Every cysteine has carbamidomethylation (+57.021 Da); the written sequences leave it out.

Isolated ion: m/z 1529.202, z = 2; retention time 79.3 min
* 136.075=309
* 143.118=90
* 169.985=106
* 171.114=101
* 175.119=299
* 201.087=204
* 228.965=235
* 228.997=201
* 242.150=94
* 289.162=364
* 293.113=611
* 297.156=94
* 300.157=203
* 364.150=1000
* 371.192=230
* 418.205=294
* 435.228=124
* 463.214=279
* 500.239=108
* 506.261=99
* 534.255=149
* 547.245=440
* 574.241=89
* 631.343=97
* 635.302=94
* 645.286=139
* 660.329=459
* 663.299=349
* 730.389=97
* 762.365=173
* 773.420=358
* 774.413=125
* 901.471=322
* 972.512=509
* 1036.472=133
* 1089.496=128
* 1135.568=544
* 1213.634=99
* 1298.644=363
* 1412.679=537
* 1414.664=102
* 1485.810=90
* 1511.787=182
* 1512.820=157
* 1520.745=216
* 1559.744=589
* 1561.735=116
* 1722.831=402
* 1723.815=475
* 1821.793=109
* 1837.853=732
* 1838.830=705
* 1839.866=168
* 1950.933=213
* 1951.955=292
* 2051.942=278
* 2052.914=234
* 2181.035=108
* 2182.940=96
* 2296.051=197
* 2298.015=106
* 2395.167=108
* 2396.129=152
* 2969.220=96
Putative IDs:
#1 YEAVAEVDETIDYFNYYAQLLEENR [99%]
Modifications: none | Share of listed intensity explained: 69% | Bonds covered: 23 of 24 | Neutral mass: 3056.389 Da
Annotated peaks: 175.12 y1, 289.16 y2, 418.21 y3, 547.25 y4, 660.33 y5, 773.42 y6, 901.47 y7, 972.51 y8, 1135.57 y9, 1298.64 y10, 1412.68 y11, 1559.74 y12, 1722.83 y13, 1837.85 y14, 1950.93 y15, 2051.94 y16, 2181.04 y17, 2296.05 y18, 293.11 b2, 364.15 b3, 463.21 b4, 534.26 b5, 663.30 b6, 762.37 b7, 645.29 b6-H2O, 506.26 a5, 635.30 a6, 143.12 internal AV-CO, 171.11 internal AV, 201.09 internal EA, 242.15 internal QL, 300.16 internal EAV, 371.19 internal EAVA, 136.08 Imm-Y

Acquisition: Sample conditions: organism: Metallosphaera javensis and Candidatus Micrarchaeota ARM-1; material: whole cells; treatment: co-culture with symbiont ARM-1. For digestion, trypsin was used. Run on Orbitrap Exploris 480, fragmented with HCD.